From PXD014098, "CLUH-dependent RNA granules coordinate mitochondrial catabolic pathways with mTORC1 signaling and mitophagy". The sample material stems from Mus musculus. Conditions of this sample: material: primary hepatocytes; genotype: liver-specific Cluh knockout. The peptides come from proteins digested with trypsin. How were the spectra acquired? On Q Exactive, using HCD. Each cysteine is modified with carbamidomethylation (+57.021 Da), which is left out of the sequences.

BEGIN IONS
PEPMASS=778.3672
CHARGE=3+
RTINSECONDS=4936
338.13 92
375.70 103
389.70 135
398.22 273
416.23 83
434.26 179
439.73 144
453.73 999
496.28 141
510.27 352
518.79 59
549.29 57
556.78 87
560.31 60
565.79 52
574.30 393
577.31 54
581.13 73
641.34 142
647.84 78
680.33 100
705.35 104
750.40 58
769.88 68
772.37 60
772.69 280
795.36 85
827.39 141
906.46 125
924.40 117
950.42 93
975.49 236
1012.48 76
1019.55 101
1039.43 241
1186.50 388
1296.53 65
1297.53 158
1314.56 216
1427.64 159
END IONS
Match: ASTRPQHQIQFDEDMDSSLK
P(correct): 0.99
PTMs: none
Molecular formula: C97H153N29O36S
Precursor error: +1.9 ppm
Protein match: Small ribosomal subunit protein mS31 (Mrps31, Q61733)
Residues: 207-226
Taxon: Mus musculus
Observed mass: 2332.080 Da
Order not fixed by the main ion series: A1-R4, P5-Q6, S17-K20
Annotated peaks:
y4	434.26
y5 +D	549.29
y6 +M	680.33
y7 +D	795.36
y8 +E	924.40
y9 +D	1039.43
y10 +F	1186.50
y11 +Q	1314.56
y12 +I	1427.64
b4	416.23
b6 +PQ	641.34
b7^2 +H	389.70
b8 +Q	906.46
b8^2	453.73
b9^2 +I	510.27
b10^2 +Q	574.30
b11^2 +F	647.84
b12^2 +D	705.35
b13^2 +E	769.88
b14^2 +D	827.39
b16^2 +MD	950.42
y11-NH3	1297.53
b4-H2O	398.22
b10-NH3^2	565.79
p-H2O^3	772.37
p-NH3^3	772.69